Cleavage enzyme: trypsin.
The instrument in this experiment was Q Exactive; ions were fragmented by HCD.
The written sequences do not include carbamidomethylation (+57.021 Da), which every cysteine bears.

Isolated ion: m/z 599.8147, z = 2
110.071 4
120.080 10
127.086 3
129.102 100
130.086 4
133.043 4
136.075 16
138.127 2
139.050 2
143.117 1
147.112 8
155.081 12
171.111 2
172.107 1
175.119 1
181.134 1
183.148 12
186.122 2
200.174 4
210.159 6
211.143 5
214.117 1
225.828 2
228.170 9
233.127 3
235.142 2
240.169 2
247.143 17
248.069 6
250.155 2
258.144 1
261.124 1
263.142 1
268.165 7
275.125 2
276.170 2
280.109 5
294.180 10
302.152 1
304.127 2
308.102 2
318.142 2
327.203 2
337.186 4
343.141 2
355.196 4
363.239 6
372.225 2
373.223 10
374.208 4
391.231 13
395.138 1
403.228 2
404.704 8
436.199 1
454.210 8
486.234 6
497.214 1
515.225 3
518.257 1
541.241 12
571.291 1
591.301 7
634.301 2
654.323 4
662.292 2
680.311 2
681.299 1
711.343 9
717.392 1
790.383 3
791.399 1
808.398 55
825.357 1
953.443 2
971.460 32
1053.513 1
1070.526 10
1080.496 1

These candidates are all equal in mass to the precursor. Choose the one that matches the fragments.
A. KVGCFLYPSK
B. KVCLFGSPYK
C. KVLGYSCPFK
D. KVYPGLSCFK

Best fit: D
Per candidate, the matched b and y ions number 5 for A, 5 for B, 9 for C and 13 for D.

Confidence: 99%
Labelled peaks: Imm-F 120.08, internal PG-CO 127.09, y_1-H2O 129.10, y_1-NH3 130.09, Imm-C(cam) 133.04, Imm-Y 136.08, internal GL-CO 143.12, y_1 147.11, internal PG 155.08, internal GL 171.11, a_2 200.17, b_2-H2O 210.16, b_2-NH3 211.14, b_2 228.17, internal YP-CO 233.13, internal SC 248.07, internal GLS 258.14, internal YP 261.12, internal PGL 268.17, y_2-H2O 276.17, y_2 294.18, internal YPG 318.14, internal PGLS 355.20, a_3 363.24, b_3-H2O 373.22, b_3-NH3 374.21, b_3 391.23, internal SCF 395.14, y_7++ 404.70, y_3-H2O 436.20, y_3 454.21, y_8++ 486.23, internal PGLSC 515.23, y_4 541.24, prec-NH3++ 591.30, y_5 654.32, internal PGLSCF 662.29, y_6 711.34, y_7-H2O 790.38, y_7 808.40, y_8-H2O 953.44, y_8 971.46, y_9-NH3 1053.51, y_9 1070.53